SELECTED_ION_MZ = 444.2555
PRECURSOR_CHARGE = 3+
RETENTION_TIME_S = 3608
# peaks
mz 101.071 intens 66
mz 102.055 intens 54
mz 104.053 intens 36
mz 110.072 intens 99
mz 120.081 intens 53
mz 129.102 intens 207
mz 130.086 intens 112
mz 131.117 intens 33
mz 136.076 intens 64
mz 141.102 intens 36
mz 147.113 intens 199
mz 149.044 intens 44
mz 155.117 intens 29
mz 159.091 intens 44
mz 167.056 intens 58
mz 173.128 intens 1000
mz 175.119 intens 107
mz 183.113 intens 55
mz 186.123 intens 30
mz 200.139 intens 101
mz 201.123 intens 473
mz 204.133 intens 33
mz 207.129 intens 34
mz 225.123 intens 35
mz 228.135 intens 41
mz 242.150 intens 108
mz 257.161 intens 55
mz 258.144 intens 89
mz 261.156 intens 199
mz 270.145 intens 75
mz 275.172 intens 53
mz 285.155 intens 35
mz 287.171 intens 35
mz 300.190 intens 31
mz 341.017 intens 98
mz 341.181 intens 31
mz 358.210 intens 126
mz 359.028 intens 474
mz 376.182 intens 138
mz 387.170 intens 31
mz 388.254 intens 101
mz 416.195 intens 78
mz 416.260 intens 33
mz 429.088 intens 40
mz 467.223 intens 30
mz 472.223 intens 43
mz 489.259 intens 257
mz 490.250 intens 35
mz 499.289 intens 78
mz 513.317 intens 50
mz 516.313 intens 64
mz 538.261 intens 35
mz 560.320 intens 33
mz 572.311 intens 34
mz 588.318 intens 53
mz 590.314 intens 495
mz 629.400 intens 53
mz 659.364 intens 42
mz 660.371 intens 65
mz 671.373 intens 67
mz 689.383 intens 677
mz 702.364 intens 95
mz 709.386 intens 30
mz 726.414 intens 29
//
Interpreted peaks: 101.071: immonium Q | 104.053: immonium M | 129.102: y1-H2O | 130.086: y1-NH3 | 147.113: y1 | 257.161: y2-H2O | 258.144: y2-NH3 | 270.145: b2-NH3 | 275.172: y2 | 287.171: b2 | 341.181: b3-NH3 | 358.210: b3 | 388.254: y3 | 472.223: b4-NH3 | 499.289: y4-NH3 | 516.313: y4 | 560.320: a5 | 588.318: b5 | 629.400: y5 | 702.364: b6 | 726.414: y6-NH3
Interpretation: TK[+57.0215]AMVNLQIQK
How sure: favoured
Measured neutral mass: 1329.745 Da

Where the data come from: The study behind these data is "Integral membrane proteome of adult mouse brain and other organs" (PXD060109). The sample under study is from Mus musculus. Proteolytic enzyme: trypsin.